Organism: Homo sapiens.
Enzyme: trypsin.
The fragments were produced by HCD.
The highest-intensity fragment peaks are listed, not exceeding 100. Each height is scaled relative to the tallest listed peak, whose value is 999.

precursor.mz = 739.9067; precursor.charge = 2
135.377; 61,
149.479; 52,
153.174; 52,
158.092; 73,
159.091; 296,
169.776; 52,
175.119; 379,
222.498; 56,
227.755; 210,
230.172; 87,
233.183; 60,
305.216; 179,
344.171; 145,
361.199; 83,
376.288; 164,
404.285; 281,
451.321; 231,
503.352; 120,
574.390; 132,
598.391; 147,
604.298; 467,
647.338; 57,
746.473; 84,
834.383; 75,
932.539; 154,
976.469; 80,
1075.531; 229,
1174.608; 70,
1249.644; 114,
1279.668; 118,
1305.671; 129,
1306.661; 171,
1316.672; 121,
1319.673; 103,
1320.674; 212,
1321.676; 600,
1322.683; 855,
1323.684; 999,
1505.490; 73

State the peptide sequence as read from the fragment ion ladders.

The 2+ precursor at m/z 739.9067 corresponds to a neutral mass of 1477.799 Da.

y ions: C-terminus first, starting mass water plus a proton (19.018):
y1 175.119: +156.101 = R
y2 361.199: +186.080 = W
y4 604.298: +243.099 = perhaps D + Q, or E + N, or G + W (order unknown)
y6 834.383: +230.085 = perhaps E + T (order unknown)
y8 976.469: +142.086 = a mass that would fit A + A
y9 1075.531: +99.062 = V
Mass difference, last y ion to MH+: 403.28 = V with the terminal +304.21

b series, N-terminal end first, starting from the mass of a proton (1.007):
b1 404.285: +403.278 = V with the terminal +304.21
b2 503.352: +99.067 = V
b3 574.390: +71.038 = A
b5 746.473: +172.083 = perhaps A + T (order unknown)
b? 932.539: +186.066 = perhaps W, or A + D, or E + G (order unknown)
From the last b ion to the whole peptide (MH+, less water): 528.26 = residues not identified by this step

From b 574.390, y 834.383 and the neutral mass: 71.04 = A
From b 746.473, y 834.383 and the neutral mass: 101.04 = T
From b 746.473, y 604.298 and the neutral mass: 129.04 = E
From b 932.539, y 604.298 and the neutral mass: 57.02 = G
From b 932.539, y 361.199 and the neutral mass: 186.08 = W

We match the spectrum to (+304.21)-VVAATEGWWR, calculated mass 1477.800 Da.

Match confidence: confident, 99%
Peak annotations:
- 158.09: y1-NH3
- 159.09: immonium W
- 175.12: y1
- 305.22: intact tag
- 344.17: y2-NH3
- 361.20: y2
- 376.29: a1
- 404.29: b1
- 503.35: b2
- 574.39: b3
- 604.30: y4
- 746.47: b5
- 834.38: y6
- 932.54: b7
- 976.47: y8
- 1075.53: y9